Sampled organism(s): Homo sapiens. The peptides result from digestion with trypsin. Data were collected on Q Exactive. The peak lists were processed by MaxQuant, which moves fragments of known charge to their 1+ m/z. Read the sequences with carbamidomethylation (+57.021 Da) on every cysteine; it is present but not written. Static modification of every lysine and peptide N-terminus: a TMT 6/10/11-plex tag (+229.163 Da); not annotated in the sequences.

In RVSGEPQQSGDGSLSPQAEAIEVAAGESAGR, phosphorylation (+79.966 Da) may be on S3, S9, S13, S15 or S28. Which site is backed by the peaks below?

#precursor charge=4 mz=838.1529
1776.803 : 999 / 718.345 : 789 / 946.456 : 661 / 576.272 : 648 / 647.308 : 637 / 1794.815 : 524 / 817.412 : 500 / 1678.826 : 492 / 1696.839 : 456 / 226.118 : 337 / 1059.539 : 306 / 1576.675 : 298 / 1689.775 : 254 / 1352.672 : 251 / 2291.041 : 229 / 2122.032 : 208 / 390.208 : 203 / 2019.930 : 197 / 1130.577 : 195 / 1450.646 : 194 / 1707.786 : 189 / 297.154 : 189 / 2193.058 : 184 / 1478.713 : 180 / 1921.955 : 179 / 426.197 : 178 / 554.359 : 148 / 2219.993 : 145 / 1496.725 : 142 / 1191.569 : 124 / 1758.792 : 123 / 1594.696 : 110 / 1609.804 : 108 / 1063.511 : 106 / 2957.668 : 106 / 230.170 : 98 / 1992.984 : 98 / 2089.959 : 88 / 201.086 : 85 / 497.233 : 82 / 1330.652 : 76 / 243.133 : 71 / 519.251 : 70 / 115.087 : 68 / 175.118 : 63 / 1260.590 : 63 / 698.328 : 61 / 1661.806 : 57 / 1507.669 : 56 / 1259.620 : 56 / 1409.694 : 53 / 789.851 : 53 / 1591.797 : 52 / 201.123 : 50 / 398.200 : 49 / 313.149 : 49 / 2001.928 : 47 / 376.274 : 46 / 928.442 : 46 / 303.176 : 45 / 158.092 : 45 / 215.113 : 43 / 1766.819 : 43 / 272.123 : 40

Site = S3; peptide = RVS(ph)GEPQQSGDGSLSPQAEAIEVAAGESAGR. A modification at S3 accounts for b7 at 1063.511 and b8 at 1191.569, whereas one at S9 does not. Compatible with b7 at 1063.511, b8 at 1191.569 and b11 at 1450.646: S3. Not compatible: S13. The assignment to S3 agrees with b8 at 1191.569, b11 at 1450.646 and b14 at 1707.786, while the assignment to S15 does not.

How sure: 95%
Fragment matches: 158.09 is y1-NH3, 175.12 is y1, 201.09 is internal-AE, 201.12 is internal-SL, 215.11 is y2-NH3, 226.12 is internal-PQ, 230.17 is whole tag, 243.13 is internal-IE, 272.12 is internal-AEA, 297.15 is internal-PQA, 303.18 is y3, 313.15 is internal-SPQ, 390.21 is y4, 426.20 is internal-PQAE, 497.23 is internal-PQAEA, 519.25 is y5, 554.36 is b3-H3PO4, 576.27 is y6, 647.31 is y7, 718.35 is y8, 817.41 is y9, 928.44 is y10-H2O, 946.46 is y10, 1059.54 is y11, 1063.51 is b7, 1130.58 is y12, 1191.57 is b8, 1259.62 is y13, 1260.59 is b9-H2O, 1330.65 is y14, 1352.67 is b11-H3PO4, 1409.69 is b12-H3PO4, 1450.65 is b11, 1496.73 is b13-H3PO4, 1507.67 is b12, 1594.70 is b13, 1609.80 is b14-H3PO4, 1689.78 is b14-H2O, 1696.84 is b15-H3PO4, 1707.79 is b14, 1766.82 is a15, 1776.80 is b15-H2O, 1794.82 is b15, 1921.96 is b17-H3PO4, 1992.98 is b18-H3PO4, 2001.93 is b17-H2O, 2019.93 is b17, 2122.03 is b19-H3PO4, 2193.06 is b20-H3PO4, 2219.99 is b19, 2291.04 is b20